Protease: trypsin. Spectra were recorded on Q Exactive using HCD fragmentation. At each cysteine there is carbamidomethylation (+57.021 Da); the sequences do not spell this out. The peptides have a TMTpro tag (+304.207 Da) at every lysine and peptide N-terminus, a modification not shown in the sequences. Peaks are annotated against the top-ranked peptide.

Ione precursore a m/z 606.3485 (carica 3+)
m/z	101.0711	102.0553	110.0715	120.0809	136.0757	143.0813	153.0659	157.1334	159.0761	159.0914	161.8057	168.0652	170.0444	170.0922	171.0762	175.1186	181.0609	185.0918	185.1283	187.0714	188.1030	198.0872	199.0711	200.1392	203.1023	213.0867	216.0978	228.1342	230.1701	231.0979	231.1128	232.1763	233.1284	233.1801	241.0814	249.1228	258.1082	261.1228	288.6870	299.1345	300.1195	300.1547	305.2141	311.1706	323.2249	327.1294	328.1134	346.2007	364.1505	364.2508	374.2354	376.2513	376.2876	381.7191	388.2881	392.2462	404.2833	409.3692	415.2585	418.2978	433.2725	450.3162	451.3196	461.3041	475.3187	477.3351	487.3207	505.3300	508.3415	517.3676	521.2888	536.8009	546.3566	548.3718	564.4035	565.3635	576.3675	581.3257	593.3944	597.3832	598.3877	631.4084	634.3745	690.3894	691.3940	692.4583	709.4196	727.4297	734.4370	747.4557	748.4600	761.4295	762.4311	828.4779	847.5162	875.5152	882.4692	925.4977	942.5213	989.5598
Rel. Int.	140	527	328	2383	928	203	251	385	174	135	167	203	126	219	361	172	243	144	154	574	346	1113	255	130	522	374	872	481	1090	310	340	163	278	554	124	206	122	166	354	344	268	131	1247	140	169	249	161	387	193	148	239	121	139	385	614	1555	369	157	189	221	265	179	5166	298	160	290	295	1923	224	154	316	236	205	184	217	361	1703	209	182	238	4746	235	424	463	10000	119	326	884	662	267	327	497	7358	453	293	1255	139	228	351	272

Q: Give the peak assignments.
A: 691.3940 = b4, 762.4311 = b5, 451.3196 = y1, 598.3877 = y2, 120.0809 = imm. F, 505.3300 = b2, 576.3675 = b3, 392.2462 = b1, 875.5152 = b6, 305.2141 = tag ion, 198.0872 = internal-NT-H2O, 727.4297 = y3, 216.0978 = internal-NT, 734.4370 = a5, 187.0714 = internal-AD, 102.0553 = imm. E, 203.1023 = internal-TE-CO, 228.1342 = internal-IN, 828.4779 = y4, 157.1334 = internal-LA-CO, 213.0867 = internal-TE-H2O, 942.5213 = y5, 188.1030 = internal-NT-CO, 709.4196 = y3-H2O, 231.0979 = internal-TE, 487.3207 = b2-H2O, 847.5162 = a6, 477.3351 = a2, 989.5598 = b7, 925.4977 = y5-NH3, 548.3718 = a3, 159.0761 = internal-AD-CO, 185.1283 = internal-LA, 364.2508 = a1, 300.1547 = internal-LAD, 200.1392 = internal-IN-CO, 258.1082 = internal-ADA

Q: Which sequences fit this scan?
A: SLADAINTEFK [firm, 99%]